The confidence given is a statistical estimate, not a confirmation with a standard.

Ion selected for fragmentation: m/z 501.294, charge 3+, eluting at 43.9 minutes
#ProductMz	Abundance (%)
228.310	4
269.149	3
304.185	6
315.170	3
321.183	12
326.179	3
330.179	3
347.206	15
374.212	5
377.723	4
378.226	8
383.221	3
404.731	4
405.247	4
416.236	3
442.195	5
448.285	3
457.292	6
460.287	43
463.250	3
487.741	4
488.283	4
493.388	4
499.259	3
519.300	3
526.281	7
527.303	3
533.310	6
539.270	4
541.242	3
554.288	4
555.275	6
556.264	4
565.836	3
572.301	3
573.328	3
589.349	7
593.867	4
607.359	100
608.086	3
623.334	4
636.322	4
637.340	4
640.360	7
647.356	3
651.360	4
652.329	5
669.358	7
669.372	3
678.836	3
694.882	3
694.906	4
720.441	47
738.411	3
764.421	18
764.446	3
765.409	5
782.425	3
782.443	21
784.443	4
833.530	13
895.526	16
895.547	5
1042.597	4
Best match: IDKNTPIIFLTAR, 99%
Chemical formula: C69H116N18O19
Monoisotopic mass: 1500.8664 Da
Backbone bonds with an ion: 7 of 12
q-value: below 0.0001
Protein's organism: Chryseobacterium nematophagum
Interpreted peaks:
m/z 304.185: y5 2+
m/z 326.179: b6-H2O 2+
m/z 330.179: y3-NH3
m/z 347.206: y3
m/z 460.287: y4
m/z 554.288: b5-H2O
m/z 555.275: b5-NH3
m/z 572.301: b5
m/z 589.349: y5-H2O
m/z 607.359: y5
m/z 652.329: b6-NH3
m/z 669.358: b6
m/z 694.906: y12 2+
m/z 720.441: y6
m/z 765.409: b7-NH3
m/z 782.443: b7
m/z 833.530: y7
m/z 895.526: b8
m/z 1042.597: b9

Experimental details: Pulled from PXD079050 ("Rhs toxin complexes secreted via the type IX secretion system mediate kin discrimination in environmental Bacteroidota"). Sample species: Chryseobacterium nematophagum. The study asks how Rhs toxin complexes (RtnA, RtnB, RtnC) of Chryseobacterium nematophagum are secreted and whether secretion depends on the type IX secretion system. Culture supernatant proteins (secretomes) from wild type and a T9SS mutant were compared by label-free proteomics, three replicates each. Conditions of this sample: material: culture supernatant (secreted proteins); time: overnight culture; extract: TCA precipitation. The digesting enzyme was trypsin. Run on timsTOF HT.